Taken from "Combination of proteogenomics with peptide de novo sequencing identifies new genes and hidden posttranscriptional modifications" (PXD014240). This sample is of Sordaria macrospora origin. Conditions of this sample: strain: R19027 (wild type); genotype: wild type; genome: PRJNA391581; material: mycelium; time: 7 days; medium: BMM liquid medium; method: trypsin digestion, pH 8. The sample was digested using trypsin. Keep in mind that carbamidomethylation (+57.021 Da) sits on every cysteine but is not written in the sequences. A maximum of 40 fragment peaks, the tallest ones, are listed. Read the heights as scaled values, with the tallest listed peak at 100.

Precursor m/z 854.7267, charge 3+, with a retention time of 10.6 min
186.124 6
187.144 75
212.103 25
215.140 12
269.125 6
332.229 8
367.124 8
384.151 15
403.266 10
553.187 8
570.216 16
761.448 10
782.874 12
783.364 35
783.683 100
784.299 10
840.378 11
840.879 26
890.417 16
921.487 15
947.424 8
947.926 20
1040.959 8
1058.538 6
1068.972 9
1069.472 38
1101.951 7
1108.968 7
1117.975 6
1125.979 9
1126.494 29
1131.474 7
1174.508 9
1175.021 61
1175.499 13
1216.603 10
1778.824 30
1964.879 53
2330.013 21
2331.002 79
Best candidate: TIPNGDADVDGN[Ammonia-loss]GHGTHCSGTIAGKK
Est. probability: 0.70
Observed mass: 2561.158 Da
Fragment matches: {"y3+ +GKK": 332.229, "y4+ +A": 403.266, "y8+": 761.448, "y9+ +C": 921.487, "y10+ +H": 1058.538, "y12+ +GT": 1216.603, "y16++": 782.874, "y17++ +D": 840.378, "y18+ +V": 1778.824, "y19++ +D": 947.424, "y20+ +A": 1964.879, "y22++ +GD": 1068.972, "y23++ +N": 1125.979, "y24++ +P": 1174.508, "b2+ +TI": 215.140, "y24-H2O+": 2330.013, "y24-NH3+": 2331.002, "a2+": 187.144, "int. GK": 186.124, "int. PN": 212.103, "int. PNG": 269.125, "int. PNGD": 384.151, "int. PNGDAD": 570.216}